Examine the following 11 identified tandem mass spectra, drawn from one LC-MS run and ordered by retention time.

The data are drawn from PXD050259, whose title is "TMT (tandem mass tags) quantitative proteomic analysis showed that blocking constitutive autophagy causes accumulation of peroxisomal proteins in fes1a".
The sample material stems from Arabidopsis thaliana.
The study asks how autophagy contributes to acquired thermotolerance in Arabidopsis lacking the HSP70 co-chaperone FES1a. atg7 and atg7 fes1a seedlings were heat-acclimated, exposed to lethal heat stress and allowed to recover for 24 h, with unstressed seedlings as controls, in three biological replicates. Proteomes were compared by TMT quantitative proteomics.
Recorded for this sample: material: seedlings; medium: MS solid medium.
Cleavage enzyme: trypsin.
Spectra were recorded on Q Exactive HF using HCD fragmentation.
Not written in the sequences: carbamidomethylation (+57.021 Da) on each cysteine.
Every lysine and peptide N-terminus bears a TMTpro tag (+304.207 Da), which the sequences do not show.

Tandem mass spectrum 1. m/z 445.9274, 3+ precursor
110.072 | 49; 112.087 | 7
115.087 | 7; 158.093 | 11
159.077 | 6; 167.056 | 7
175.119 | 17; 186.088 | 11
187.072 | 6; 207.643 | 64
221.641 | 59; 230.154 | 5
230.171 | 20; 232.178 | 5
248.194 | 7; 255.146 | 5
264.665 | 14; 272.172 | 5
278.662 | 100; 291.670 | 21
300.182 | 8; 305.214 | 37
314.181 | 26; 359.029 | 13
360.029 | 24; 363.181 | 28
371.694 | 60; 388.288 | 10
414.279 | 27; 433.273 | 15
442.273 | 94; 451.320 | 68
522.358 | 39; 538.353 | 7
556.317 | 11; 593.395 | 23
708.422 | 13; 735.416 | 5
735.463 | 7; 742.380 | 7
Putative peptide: HNADAAK with an M+1 precursor
Confidence in the match: 99%
PTMs: only the fixed ones
Bonds covered: 6 of 6
Assigned peaks: 278.662 -> b(2)++, 442.273 -> b(1), 451.320 -> y(1), 371.694 -> b(4)++, 221.641 -> b(1)++, 110.072 -> immonium H, 522.358 -> y(2), 305.214 -> intact tag, 363.181 -> b(4)-NH3++, 414.279 -> a(1), 314.181 -> b(3)++, 593.395 -> y(3), 708.422 -> y(4), 186.088 -> int. NA, 556.317 -> b(2), 158.093 -> int. NA-CO, 742.380 -> b(4), 187.072 -> int. AD, 159.077 -> int. AD-CO

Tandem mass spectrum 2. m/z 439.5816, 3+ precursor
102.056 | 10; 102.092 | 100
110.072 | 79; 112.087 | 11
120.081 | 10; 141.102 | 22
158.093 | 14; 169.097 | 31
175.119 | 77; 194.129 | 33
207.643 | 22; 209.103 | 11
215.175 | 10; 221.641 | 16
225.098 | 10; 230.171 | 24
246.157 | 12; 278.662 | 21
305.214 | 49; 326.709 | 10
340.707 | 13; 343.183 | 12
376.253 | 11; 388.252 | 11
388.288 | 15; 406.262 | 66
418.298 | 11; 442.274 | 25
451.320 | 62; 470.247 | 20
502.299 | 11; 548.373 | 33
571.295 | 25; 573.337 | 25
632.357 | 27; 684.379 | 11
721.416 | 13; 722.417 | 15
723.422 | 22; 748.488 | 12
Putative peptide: TPELTSHAR with an M+1 precursor
Confidence in the match: 99%
PTMs: only the fixed ones
Bonds covered: 6 of 8
Assigned peaks: 110.072 -> immonium H, 175.119 -> y(1), 406.262 -> b(1), 305.214 -> intact tag, 632.357 -> b(3), 571.295 -> y(5), 470.247 -> y(4), 158.093 -> y(1)-NH3, 246.157 -> y(2), 684.379 -> y(6), 112.087 -> immonium R-NH3, 102.056 -> immonium E

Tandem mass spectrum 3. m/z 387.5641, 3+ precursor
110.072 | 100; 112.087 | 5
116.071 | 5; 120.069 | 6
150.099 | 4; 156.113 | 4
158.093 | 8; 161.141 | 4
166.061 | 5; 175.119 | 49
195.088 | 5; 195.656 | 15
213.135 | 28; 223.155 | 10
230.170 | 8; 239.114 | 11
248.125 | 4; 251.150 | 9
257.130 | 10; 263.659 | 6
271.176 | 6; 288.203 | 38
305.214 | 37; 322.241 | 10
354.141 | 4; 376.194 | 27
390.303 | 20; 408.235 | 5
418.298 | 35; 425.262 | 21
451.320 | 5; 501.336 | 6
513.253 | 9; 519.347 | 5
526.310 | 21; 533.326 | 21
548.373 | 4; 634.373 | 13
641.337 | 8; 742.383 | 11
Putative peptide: ITDTHIR with an M+1 precursor
Confidence in the match: 99%
PTMs: only the fixed ones
Bonds covered: 6 of 6
Assigned peaks: 110.072 -> immonium H, 175.119 -> y(1), 288.203 -> y(2), 305.214 -> intact tag, 418.298 -> b(1), 213.135 -> y(3)++, 425.262 -> y(3), 526.310 -> y(4), 390.303 -> a(1), 634.373 -> b(3), 239.114 -> int. TH, 742.383 -> y(6), 223.155 -> int. HI-CO, 251.150 -> int. HI, 641.337 -> y(5), 158.093 -> y(1)-NH3, 271.176 -> y(2)-NH3, 263.659 -> y(4)++, 501.336 -> b(2)-H2O, 112.087 -> immonium R-NH3, 408.235 -> y(3)-NH3, 519.347 -> b(2), 354.141 -> int. DTH

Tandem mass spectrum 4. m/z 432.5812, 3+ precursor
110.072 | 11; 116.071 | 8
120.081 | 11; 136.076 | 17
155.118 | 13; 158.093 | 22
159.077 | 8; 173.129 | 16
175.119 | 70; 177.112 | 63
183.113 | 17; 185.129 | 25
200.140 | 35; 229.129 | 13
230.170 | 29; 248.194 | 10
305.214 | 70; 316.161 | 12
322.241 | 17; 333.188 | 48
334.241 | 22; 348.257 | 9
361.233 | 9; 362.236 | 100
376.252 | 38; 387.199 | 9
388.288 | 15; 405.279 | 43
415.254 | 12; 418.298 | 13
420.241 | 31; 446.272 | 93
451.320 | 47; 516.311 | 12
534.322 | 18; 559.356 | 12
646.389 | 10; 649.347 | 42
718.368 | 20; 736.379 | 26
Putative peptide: AGTDSIISAR with an M+1 precursor
Confidence in the match: 99%
PTMs: only the fixed ones
Bonds covered: 7 of 9
Assigned peaks: 446.272 -> y(4), 305.214 -> intact tag, 175.119 -> y(1), 333.188 -> y(3), 405.279 -> a(2), 649.347 -> b(4), 376.252 -> b(1), 736.379 -> b(5), 158.093 -> y(1)-NH3, 718.368 -> b(5)-H2O, 534.322 -> b(3), 229.129 -> y(2)-NH3, 516.311 -> b(3)-H2O, 559.356 -> y(5), 316.161 -> y(3)-NH3, 646.389 -> y(6), 348.257 -> a(1), 159.077 -> int. GT

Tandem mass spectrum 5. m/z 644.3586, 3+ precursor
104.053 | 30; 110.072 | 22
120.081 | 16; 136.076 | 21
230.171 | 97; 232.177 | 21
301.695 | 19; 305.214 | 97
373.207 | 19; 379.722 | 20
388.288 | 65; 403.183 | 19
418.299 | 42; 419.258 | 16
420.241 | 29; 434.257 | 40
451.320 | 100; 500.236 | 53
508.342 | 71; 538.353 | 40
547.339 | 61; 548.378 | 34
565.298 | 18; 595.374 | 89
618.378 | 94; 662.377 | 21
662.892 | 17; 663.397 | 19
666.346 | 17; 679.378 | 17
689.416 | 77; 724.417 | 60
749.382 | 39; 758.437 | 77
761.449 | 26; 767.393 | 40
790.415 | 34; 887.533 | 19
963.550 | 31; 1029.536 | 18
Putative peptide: LEAACVGTVESGK with an M+2 precursor
Confidence in the match: 99%
PTMs: only the fixed ones
Bonds covered: 8 of 12
Assigned peaks: 451.320 -> y(1), 305.214 -> intact tag, 618.378 -> b(3), 595.374 -> y(3), 689.416 -> b(4), 508.342 -> y(2), 547.339 -> b(2), 724.417 -> y(4), 418.299 -> b(1), 963.550 -> y(7)-H2O

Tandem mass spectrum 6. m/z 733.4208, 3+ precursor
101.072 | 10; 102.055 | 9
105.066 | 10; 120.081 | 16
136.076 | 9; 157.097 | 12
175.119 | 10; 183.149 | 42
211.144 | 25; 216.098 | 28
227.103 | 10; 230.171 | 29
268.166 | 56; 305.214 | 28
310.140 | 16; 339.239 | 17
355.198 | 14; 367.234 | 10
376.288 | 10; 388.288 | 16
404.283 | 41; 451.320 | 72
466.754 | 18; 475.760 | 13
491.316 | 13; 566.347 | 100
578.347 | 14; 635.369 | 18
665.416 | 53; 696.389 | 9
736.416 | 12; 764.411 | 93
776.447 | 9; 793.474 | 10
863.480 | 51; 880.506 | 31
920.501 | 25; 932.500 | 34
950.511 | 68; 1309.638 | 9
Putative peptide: VSSGEVSPLGVSQVDK with an M+2 precursor
Confidence in the match: 99%
PTMs: only the fixed ones
Bonds covered: 12 of 15
Assigned peaks: 566.347 -> y(2), 764.411 -> b(5), 451.320 -> y(1), 950.511 -> b(7), 268.166 -> int. PLG, 665.416 -> y(3), 863.480 -> b(6), 183.149 -> int. PL-CO, 404.283 -> b(1), 932.500 -> b(7)-H2O, 880.506 -> y(5), 216.098 -> int. SQ, 305.214 -> intact tag, 211.144 -> int. PL, 635.369 -> b(4), 355.198 -> int. SPLG, 578.347 -> b(3), 491.316 -> b(2), 736.416 -> a(5), 157.097 -> int. GV, 793.474 -> y(4), 367.234 -> int. PLGV, 376.288 -> a(1), 101.072 -> immonium Q, 102.055 -> immonium E, 776.447 -> y(4)-NH3

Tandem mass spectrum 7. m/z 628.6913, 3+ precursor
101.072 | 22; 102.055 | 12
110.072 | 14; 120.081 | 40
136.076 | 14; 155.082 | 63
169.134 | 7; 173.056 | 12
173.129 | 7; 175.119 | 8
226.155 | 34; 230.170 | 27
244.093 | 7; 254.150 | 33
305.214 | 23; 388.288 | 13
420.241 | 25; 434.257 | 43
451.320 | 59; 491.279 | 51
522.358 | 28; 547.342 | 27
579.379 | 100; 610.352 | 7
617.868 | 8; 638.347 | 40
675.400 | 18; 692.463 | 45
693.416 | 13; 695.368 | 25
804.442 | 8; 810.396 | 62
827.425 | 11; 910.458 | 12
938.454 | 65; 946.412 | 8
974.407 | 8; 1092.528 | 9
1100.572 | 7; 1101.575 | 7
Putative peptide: DAFGDQPGVLGAK with an M+1 precursor
Confidence in the match: 99%
PTMs: only the fixed ones
Bonds covered: 11 of 12
Assigned peaks: 579.379 -> y(3), 938.454 -> b(6), 155.082 -> int. PG, 810.396 -> b(5), 451.320 -> y(1), 491.279 -> b(2), 692.463 -> y(4), 638.347 -> b(3), 120.081 -> immonium F, 254.150 -> int. PGV, 522.358 -> y(2), 695.368 -> b(4), 420.241 -> b(1), 305.214 -> intact tag, 101.072 -> immonium Q, 173.056 -> int. GD, 910.458 -> a(6), 1092.528 -> b(8), 610.352 -> a(3), 244.093 -> int. DQ

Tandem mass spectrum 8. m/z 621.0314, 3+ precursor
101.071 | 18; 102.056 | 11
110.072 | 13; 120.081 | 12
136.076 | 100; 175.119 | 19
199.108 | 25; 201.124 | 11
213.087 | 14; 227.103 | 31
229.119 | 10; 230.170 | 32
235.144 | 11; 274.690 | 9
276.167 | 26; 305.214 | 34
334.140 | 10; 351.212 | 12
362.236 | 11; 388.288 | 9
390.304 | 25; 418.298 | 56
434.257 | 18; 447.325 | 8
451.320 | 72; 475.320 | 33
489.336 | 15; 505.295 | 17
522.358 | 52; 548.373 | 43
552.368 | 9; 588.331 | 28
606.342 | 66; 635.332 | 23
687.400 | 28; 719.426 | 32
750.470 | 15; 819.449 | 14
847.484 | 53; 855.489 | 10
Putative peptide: EATIQYVEVAK with an M+2 precursor
Confidence in the match: 99%
PTMs: only the fixed ones
Bonds covered: 8 of 10
Assigned peaks: 136.076 -> immonium Y, 451.320 -> y(1), 606.342 -> b(3), 847.484 -> b(5), 522.358 -> y(2), 305.214 -> intact tag, 719.426 -> b(4), 588.331 -> b(3)-H2O, 101.071 -> immonium Q, 434.257 -> b(1), 505.295 -> b(2), 750.470 -> y(4), 201.124 -> int. VE-CO, 102.056 -> immonium E, 229.119 -> int. VE

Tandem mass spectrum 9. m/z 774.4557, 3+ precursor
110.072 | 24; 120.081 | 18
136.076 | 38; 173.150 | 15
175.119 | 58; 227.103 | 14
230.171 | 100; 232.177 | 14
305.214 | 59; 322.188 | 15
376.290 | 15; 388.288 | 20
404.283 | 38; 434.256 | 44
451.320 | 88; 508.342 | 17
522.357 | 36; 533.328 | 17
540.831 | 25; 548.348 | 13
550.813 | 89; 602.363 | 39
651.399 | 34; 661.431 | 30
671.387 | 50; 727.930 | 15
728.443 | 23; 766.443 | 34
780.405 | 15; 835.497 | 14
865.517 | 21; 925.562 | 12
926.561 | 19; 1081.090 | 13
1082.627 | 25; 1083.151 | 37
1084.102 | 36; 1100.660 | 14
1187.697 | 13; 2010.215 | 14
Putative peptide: EVKDFNIVDEAK with an M+2 precursor
Confidence in the match: 99%
PTMs: only the fixed ones
Bonds covered: 8 of 11
Assigned peaks: 451.320 -> y(1), 305.214 -> intact tag, 671.387 -> b(6)++, 434.256 -> b(1), 522.357 -> y(2), 651.399 -> y(3), 540.831 -> b(4)++, 120.081 -> immonium F, 533.328 -> b(2), 727.930 -> b(7)++

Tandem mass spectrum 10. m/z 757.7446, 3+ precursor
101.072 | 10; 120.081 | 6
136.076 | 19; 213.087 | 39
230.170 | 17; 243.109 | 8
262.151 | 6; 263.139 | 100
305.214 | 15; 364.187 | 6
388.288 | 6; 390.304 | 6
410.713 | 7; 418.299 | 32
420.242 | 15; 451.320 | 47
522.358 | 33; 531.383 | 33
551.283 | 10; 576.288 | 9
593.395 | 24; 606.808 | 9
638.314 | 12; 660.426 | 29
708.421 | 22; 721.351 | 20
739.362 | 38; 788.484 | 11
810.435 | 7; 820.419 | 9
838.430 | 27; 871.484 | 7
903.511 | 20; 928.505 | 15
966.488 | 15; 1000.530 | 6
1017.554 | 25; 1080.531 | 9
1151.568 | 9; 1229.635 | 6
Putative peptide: LLEQDNPDLGYDAAK with an M+1 precursor
Confidence in the match: 99%
PTMs: only the fixed ones
Bonds covered: 13 of 14
Assigned peaks: 451.320 -> y(1), 213.087 -> int. PD, 522.358 -> y(2), 531.383 -> b(2), 418.299 -> b(1), 660.426 -> b(3), 1017.554 -> b(6), 593.395 -> y(3), 708.421 -> y(4), 903.511 -> b(5), 136.076 -> immonium Y, 928.505 -> y(6), 305.214 -> intact tag, 788.484 -> b(4), 101.072 -> immonium Q, 871.484 -> y(5), 1000.530 -> b(6)-NH3, 1229.635 -> b(8), 390.304 -> a(1)

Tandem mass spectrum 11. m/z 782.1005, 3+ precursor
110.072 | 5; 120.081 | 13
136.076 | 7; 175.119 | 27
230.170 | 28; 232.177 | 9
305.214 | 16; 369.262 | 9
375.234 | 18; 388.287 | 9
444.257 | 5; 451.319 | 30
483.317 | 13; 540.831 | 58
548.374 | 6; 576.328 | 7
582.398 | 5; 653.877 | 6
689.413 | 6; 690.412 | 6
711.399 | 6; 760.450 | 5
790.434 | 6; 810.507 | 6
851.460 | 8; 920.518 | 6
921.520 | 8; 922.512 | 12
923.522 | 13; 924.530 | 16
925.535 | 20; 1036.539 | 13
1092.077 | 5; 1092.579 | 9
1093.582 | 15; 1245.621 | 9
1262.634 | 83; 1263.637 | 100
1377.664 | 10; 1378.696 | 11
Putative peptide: KLDDPENASFLESIR with an M+2 precursor
Confidence in the match: 99%
PTMs: only the fixed ones
Bonds covered: 7 of 14
Assigned peaks: 1263.637 -> y(11) 13C, 1262.634 -> y(11), 540.831 -> b(4)++, 175.119 -> y(1), 375.234 -> y(3), 305.214 -> intact tag, 483.317 -> b(3)++, 120.081 -> immonium F, 1036.539 -> y(9), 1377.664 -> y(12), 1245.621 -> y(11)-NH3, 369.262 -> b(1)++, 851.460 -> y(7), 653.877 -> b(6)++